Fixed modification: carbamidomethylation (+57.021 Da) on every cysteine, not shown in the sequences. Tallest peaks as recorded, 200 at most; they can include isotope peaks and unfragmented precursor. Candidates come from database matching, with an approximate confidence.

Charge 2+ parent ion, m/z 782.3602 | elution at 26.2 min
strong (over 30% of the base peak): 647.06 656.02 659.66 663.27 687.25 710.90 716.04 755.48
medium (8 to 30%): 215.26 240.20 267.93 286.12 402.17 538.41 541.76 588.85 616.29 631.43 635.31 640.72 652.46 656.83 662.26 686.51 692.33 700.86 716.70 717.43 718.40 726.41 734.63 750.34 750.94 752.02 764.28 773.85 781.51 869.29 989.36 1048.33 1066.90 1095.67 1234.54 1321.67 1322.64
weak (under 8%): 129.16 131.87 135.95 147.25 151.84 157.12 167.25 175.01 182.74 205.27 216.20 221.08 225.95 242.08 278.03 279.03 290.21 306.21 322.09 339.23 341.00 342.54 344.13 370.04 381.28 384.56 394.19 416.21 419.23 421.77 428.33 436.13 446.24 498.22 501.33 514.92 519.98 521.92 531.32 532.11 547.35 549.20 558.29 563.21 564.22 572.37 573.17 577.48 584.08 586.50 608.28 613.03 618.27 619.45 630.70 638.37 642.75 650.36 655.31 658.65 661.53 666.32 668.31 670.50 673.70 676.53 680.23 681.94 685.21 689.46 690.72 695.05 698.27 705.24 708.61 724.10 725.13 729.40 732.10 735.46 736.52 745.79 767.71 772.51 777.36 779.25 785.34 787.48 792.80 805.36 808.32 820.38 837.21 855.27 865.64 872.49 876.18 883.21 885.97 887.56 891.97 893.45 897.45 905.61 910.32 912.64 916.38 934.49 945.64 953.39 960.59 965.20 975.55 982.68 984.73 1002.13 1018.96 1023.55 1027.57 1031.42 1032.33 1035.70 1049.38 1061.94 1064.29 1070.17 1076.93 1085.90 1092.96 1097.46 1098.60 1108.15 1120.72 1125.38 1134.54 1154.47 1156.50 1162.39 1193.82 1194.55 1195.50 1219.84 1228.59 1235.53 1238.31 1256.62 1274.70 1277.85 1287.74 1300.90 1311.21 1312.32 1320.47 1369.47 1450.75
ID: IESSVNEEEKEDR - strong
PTMs: none
Error: -0.1 ppm
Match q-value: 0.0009
Residues whose order the peaks leave open: I1-E2, S4-V5
Annotation: 175.01 y1, 290.21 y2, 419.23 y3, 547.35 y4, 805.36 y6, 934.49 y7, 1048.33 y8, 1234.54 y10, 1321.67 y11, 1274.70 b11, 402.17 y3-NH3, 652.46 y11-H2O^2, 498.22 b5-H2O, 215.26 a2, 1049.38 y8+i, 1235.53 y10+i, 1322.64 y11+i

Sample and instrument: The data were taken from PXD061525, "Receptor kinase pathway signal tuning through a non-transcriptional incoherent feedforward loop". The biological source of the sample is Arabidopsis thaliana. Protein digestion was performed with trypsin. Instrument of acquisition: Orbitrap Fusion. Fragment masses are of low resolution, good to about 0.5 m/z.